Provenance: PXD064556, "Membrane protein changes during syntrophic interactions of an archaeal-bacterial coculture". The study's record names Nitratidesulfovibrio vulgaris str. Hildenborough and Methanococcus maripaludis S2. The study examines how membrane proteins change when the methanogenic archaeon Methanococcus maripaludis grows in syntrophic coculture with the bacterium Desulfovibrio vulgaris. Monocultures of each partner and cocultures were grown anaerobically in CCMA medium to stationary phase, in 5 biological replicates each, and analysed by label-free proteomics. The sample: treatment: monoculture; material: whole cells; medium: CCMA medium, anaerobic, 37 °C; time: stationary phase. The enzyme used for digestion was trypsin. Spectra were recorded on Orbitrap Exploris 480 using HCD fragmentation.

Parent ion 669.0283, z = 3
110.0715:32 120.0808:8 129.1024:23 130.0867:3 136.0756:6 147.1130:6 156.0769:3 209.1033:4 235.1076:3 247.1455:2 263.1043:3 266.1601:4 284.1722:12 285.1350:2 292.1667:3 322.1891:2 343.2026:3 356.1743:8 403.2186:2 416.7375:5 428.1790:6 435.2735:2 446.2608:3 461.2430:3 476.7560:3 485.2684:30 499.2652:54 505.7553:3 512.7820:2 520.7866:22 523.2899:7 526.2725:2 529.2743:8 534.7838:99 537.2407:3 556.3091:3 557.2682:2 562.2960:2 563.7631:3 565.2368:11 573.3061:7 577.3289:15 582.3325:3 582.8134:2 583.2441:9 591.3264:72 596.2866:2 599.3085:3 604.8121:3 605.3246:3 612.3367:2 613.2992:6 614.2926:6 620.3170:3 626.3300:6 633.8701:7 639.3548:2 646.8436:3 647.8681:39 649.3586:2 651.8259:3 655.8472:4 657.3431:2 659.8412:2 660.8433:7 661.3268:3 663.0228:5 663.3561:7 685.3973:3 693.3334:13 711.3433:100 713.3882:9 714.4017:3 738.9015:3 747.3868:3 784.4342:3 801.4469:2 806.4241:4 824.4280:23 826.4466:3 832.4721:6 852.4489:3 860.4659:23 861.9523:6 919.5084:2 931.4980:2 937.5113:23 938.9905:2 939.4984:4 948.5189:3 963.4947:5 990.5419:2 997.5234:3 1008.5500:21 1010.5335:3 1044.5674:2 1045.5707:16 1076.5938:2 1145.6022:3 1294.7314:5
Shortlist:
* RKEDAIFHALLPGGSEHK - very strong
PTMs: none; Formula: C89H141N27O26; Calculated mass: 2004.0541 Da; Precursor mass error: +4.5 ppm; Bond coverage: 11 of 17; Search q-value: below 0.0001; Protein match: Anhydromevalonate phosphate decarboxylase (MMP1288, Q6LXR1); Location: 263-280; Observed mass: 2004.063 Da
Assigned peaks: 110.0715: imm(H); 120.0808: imm(F); 129.1024: y1-H2O; 130.0867: y1-NH3; 147.1130: y1; 209.1033: int. HA; 266.1601: y2-H2O; 284.1722: y2; 285.1350: int. FH; 322.1891: int. HAL; 356.1743: y7^2; 428.1790: int. PGGSE; 435.2735: int. HALL; 499.2652: b8^2; 526.2725: b9-NH3^2; 529.2743: b4; 534.7838: b9^2; 557.2682: y5; 565.2368: int. PGGSEH; 573.3061: y11^2; 582.8134: b10-NH3^2; 591.3264: b10^2; 614.2926: y6; 639.3548: b11-NH3^2; 646.8436: y12^2; 647.8681: b11^2; 663.0228: precursor-H2O^3; 663.3561: precursor-NH3^3; 685.3973: a6; 693.3334: y7-H2O; 711.3433: y7; 713.3882: b6; 738.9015: y14^2; 806.4241: y8-H2O; 824.4280: y8; 832.4721: a7; 852.4489: b16-H2O^2; 860.4659: b7; 919.5084: y9-H2O; 937.5113: y9; 990.5419: y10-H2O; 997.5234: b8; 1008.5500: y10; 1145.6022: y11; 1294.7314: b11